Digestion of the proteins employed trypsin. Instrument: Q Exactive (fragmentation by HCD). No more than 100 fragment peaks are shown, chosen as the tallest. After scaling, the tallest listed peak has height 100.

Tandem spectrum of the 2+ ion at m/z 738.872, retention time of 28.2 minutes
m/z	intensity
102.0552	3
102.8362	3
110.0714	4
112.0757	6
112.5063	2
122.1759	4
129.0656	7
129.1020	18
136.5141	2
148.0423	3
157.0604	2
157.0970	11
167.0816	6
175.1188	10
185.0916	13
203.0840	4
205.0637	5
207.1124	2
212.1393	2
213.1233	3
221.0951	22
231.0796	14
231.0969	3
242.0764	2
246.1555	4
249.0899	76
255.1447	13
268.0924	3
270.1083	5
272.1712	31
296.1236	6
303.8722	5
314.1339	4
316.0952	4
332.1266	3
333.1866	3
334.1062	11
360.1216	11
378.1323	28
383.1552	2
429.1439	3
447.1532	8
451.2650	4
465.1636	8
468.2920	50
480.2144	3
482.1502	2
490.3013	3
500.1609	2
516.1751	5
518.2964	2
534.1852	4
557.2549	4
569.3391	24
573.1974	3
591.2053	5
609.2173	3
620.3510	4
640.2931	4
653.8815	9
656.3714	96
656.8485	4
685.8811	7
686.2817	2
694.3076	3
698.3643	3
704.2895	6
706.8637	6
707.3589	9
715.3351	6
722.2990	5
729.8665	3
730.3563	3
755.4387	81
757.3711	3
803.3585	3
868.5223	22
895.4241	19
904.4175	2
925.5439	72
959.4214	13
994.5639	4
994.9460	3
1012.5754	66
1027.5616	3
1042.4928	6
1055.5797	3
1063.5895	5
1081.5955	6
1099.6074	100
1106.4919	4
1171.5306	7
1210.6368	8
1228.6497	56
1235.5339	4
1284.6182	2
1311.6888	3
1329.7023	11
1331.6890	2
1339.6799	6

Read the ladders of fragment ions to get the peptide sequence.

Neutral mass 1475.729 Da (precursor m/z 738.872, 2+).

We read the y series from the C-terminus, starting from water plus a proton (19.018):
y1 175.1188: +156.1010 = R
y2 272.1712: +97.0524 = P
y4 468.2920: +196.1208 = a mass that would fit P + V
y5 569.3391: +101.0471 = T
y6 656.3714: +87.0323 = S
y7 755.4387: +99.0673 = V
y8 868.5223: +113.0836 = L/I
y9 925.5439: +57.0216 = G
y10 1012.5754: +87.0315 = S
y11 1099.6074: +87.0320 = S
y12 1228.6497: +129.0423 = E
y13 1329.7023: +101.0526 = T
The gap from the last y ion to the whole peptide (MH+) is 147.03, which corresponds to M(+15.99)

b fragments, read from the N-terminus, starting with one proton (1.007):
b2 249.0899: +248.0826 = a mass that would fit M(+15.99) + T
b3 378.1323: +129.0424 = E
b4 465.1636: +87.0313 = S
b6 609.2173: +144.0537 = a mass that would fit G + S
b7 722.2990: +113.0817 = L/I
b 1106.4919: +384.1929 = residues left unassigned
From: last b ion; to: whole peptide (MH+ - H2O); difference: 352.23 = residues left unassigned

Given the precursor mass, the b ion at 1106.4919 and the y ion at 468.2920 break bonds that are 97.04 apart: P
Given the precursor mass, the b ion at 1106.4919 and the y ion at 272.1712 break bonds that are 99.08 apart: V

The matching sequence is M(ox)TESSGLVSTPVPR, which has a calculated mass of 1475.729 Da. The ladders do not distinguish L from I.

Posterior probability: 99%
Annotated peaks: 1099.6074: y11 | 656.3714: y6 | 755.4387: y7 | 249.0899: b2 | 925.5439: y9 | 1012.5754: y10 | 1228.6497: y12 | 468.2920: y4 | 272.1712: y2 | 378.1323: b3 | 569.3391: y5 | 868.5223: y8 | 221.0951: a2 | 231.0796: b2-H2O | 185.0916: b2-CH4SO | 255.1447: y2-NH3 | 1329.7023: y13 | 360.1216: b3-H2O | 175.1188: y1 | 1210.6368: y12-H2O | 447.1532: b4-H2O | 465.1636: b4 | 704.2895: b7-H2O | 1081.5955: y11-H2O | 591.2053: b6-H2O | 722.2990: b7 | 994.5639: y10-H2O | 314.1339: b3-CH4SO | 451.2650: y4-NH3 | 534.1852: b5-H2O | 1106.4919: b11 | 609.2173: b6 | 729.8665: p-H2O++ | 102.0552: immonium E | 1311.6888: y13-H2O | 231.0969: int TE | 694.3076: a7 | 803.3585: b8-H2O | 730.3563: p-NH3++ | 757.3711: b8-CH4SO | 1284.6182: b13-H2O